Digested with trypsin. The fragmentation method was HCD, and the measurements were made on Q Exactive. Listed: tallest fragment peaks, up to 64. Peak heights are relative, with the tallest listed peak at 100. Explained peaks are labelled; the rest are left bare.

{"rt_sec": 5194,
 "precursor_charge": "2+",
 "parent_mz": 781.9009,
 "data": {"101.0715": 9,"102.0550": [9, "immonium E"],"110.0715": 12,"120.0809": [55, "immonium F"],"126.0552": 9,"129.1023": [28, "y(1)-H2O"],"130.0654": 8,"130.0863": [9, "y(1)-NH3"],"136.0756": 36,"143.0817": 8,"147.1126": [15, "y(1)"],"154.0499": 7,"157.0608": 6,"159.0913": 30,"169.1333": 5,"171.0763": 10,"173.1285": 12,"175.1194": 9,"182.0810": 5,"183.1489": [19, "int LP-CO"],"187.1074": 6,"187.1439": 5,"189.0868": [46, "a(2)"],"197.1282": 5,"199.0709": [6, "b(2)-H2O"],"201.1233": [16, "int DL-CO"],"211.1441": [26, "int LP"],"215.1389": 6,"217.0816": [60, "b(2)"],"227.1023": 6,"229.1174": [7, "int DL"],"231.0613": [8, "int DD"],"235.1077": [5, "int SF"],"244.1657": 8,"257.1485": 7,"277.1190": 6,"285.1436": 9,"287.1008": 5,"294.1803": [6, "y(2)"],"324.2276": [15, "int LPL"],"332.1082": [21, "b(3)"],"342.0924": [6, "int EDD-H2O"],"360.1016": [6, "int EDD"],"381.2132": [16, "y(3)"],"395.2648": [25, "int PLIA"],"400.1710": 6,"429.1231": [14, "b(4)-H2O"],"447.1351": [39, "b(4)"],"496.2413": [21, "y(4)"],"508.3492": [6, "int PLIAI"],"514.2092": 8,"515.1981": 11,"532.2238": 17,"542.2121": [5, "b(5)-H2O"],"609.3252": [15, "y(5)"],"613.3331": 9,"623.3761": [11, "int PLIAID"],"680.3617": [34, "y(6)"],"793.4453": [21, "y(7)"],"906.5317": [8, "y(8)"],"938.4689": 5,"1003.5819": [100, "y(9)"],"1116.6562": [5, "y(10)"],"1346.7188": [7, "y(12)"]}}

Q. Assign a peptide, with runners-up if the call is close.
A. SEDDLPLIAIDSFK, 0.99